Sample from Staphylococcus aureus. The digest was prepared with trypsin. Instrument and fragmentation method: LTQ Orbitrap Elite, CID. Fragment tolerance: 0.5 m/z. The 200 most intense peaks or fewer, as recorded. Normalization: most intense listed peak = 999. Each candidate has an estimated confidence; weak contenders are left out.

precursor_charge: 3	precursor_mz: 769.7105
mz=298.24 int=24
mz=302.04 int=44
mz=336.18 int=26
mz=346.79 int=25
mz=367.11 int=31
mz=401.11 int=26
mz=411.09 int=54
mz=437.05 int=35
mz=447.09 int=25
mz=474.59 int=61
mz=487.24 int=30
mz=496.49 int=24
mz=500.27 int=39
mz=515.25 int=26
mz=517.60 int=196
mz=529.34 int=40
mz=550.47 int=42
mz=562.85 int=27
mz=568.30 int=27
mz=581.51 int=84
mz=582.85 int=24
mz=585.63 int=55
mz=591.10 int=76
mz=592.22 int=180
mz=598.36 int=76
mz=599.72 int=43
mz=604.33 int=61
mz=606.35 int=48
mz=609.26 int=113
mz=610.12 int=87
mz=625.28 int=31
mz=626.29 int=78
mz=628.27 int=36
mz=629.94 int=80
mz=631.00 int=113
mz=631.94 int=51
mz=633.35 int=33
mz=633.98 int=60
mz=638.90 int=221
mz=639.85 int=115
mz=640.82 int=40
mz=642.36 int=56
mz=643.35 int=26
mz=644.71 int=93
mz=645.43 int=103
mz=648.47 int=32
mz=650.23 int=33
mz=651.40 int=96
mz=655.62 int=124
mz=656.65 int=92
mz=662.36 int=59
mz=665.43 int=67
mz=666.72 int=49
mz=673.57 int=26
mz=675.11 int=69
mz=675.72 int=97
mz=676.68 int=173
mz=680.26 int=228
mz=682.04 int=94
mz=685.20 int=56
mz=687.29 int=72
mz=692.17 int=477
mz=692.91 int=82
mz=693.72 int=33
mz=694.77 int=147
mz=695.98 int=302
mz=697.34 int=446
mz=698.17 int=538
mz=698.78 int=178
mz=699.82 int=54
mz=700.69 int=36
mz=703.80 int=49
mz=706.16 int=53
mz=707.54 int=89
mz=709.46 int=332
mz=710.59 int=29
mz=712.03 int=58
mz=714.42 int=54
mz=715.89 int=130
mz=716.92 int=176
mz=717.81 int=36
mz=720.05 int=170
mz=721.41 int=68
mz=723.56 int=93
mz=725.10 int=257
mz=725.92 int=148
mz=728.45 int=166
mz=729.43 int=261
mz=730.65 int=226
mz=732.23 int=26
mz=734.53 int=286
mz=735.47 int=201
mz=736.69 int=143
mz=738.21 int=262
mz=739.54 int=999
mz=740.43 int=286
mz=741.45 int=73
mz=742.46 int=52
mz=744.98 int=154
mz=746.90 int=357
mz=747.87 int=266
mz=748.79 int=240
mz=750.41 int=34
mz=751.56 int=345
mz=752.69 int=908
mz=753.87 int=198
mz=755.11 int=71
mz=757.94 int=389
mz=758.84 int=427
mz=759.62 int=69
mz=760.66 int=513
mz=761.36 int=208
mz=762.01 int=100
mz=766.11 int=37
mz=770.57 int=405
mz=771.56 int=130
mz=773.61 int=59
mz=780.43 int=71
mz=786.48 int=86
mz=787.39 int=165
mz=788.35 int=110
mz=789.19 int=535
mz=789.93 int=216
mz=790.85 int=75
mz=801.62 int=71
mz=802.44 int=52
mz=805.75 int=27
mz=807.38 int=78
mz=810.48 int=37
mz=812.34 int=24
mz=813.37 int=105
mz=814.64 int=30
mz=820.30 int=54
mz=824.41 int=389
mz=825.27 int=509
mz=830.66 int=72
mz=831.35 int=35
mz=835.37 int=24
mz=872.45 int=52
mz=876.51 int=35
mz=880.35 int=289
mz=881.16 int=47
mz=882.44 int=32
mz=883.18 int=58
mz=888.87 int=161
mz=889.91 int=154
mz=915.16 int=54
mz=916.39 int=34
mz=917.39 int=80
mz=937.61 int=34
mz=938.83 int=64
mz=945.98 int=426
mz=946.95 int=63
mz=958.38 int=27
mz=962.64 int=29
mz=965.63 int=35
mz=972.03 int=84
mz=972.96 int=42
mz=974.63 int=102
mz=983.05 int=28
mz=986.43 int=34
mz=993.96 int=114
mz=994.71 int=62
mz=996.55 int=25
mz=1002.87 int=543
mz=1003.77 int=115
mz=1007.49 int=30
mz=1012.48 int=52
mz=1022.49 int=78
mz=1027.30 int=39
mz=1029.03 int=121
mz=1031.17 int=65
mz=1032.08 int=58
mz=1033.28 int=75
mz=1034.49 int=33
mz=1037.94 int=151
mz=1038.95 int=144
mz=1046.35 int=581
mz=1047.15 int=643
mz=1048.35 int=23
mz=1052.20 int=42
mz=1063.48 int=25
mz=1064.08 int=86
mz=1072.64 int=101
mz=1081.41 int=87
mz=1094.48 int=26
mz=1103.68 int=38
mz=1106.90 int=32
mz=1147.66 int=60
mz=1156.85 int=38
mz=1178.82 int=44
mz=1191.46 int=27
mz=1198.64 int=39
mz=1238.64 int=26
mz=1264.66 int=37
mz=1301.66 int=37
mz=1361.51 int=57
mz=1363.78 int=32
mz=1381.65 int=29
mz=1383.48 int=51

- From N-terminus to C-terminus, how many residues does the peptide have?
  Length: 21 residues.

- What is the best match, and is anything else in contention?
  SESNNQAVSDNKSQQTNKVTK
Confidence: 99%

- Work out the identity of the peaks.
  * 581.51 = y10++
* 695.98 = y12++
* 739.54 = y13++
* 789.19 = y14++
* 824.41 = y15++
* 888.87 = y16++
* 945.98 = y17++
* 631.00 = y17+++
* 1002.87 = y18++
* 1046.35 = y19++
* 917.39 = b9
* 1361.51 = b13
* 813.37 = b8-NH3

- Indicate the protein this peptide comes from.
  Iron-regulated surface determinant protein A (isdA, P0C1S5), residues 279 to 299 (shared; other genes: 2).